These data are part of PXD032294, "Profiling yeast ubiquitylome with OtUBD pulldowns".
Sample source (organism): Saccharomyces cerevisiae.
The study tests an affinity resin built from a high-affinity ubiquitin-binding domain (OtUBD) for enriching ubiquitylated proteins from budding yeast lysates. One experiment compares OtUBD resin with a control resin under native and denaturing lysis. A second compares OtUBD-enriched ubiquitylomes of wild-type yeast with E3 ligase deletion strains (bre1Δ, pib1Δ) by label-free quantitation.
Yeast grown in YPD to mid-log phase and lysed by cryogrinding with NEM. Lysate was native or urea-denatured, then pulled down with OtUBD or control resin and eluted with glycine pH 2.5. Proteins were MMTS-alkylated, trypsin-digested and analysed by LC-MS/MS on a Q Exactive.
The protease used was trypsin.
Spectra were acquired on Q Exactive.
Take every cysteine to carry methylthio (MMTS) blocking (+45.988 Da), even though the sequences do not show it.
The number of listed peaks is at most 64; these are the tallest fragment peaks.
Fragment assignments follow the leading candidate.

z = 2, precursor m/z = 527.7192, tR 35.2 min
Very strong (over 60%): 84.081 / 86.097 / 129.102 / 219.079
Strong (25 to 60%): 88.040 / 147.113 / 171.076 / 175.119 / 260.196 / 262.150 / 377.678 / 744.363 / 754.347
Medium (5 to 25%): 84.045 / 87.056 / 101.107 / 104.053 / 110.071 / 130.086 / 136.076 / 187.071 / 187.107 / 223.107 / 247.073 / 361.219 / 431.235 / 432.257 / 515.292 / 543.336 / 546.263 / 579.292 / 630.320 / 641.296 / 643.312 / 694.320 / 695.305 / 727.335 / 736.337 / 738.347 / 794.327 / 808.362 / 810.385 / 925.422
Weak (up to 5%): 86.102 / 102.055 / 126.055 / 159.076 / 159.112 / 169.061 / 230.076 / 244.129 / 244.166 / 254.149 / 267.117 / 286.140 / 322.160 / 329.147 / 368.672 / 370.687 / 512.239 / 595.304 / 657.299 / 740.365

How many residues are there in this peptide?
Number of residues: 9.

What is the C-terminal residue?
R (arginine).

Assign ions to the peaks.
ion	m/z
N immonium	87.06
a_1	88.04
M immonium	104.05
y_1	175.12
a_2	219.08
b_2	247.07
y_2	262.15
y_3	361.22
y_4	432.26
y_5-CH4SO	515.29
y_5	579.29
y_6-CH4SO	630.32
y_6	694.32
y_7-CH4SO	744.36
y_7	808.36

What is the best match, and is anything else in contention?
DMNDM[Oxidation]AVSR [high, 99%]

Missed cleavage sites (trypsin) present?
Zero missed sites.

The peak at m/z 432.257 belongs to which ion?
m/z 432.257 corresponds to y_4, i.e. the last 4 residues (AVSR), charge 1+.

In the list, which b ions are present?
b2.